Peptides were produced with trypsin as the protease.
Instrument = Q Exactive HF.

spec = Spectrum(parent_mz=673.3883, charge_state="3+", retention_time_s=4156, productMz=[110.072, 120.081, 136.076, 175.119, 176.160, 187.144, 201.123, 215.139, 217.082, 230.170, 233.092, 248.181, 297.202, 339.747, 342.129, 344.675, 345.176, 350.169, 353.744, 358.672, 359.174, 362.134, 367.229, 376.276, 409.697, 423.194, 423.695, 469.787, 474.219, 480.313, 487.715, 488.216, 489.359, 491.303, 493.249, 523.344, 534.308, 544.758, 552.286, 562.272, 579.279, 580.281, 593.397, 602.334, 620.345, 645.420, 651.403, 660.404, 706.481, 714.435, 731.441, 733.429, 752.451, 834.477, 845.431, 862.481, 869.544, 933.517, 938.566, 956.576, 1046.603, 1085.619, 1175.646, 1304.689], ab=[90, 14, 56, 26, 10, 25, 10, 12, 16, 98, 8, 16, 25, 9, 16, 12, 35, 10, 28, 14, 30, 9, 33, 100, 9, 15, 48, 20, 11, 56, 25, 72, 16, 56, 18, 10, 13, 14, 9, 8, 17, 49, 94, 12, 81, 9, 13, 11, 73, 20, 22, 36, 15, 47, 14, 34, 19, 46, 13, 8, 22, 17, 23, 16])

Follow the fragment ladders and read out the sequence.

With m/z 673.3883 and charge 3+, the precursor has a neutral mass of 2017.143 Da.

y ladder (C-terminus first), start = water + proton (19.018):
y1 376.276: +357.258 = K(+229.16)
y2 491.303: +115.027 = D
y3 620.345: +129.042 = E
y4 733.429: +113.084 = L/I
y5 834.477: +101.048 = T
From the last y ion to the whole peptide (MH+): 1183.67 = an open gap

b series, reading in from the N-terminus, initial value a proton (1.007):
b1 367.229: +366.222 = H with the terminal +229.16
b2 480.313: +113.084 = L/I
b3 593.397: +113.084 = L/I
b4 706.481: +113.084 = L/I
b5 869.544: +163.063 = Y
b6 956.576: +87.032 = S
b7 1085.619: +129.043 = E

b 1085.619 plus y 834.477 differs from the neutral mass plus two protons by 99.06 = V

The matched sequence, [+229.1629]-HILIYSEVTLEDK[+229.1629], has a theoretical mass of 2017.150 Da. The masses do not tell L from I, so that choice is not read from the ladders.

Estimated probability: 0.99
Assigned peaks: H immonium = 110.072 | Y immonium = 136.076 | internal-TL-28 = 187.144 | internal-VT = 201.123 | internal-TL = 215.139 | internal-SE = 217.082 | tag ion = 230.170 | b(3)^2 = 297.202 | b(4)^2 = 353.744 | b(1) = 367.229 | y(1) = 376.276 | b(6)-18^2 = 469.787 | b(2) = 480.313 | y(2) = 491.303 | b(7)-18^2 = 534.308 | b(3) = 593.397 | y(3)-18 = 602.334 | y(3) = 620.345 | b(4) = 706.481 | y(4) = 733.429 | y(5) = 834.477 | b(5) = 869.544 | b(6)-18 = 938.566 | b(6) = 956.576 | b(7) = 1085.619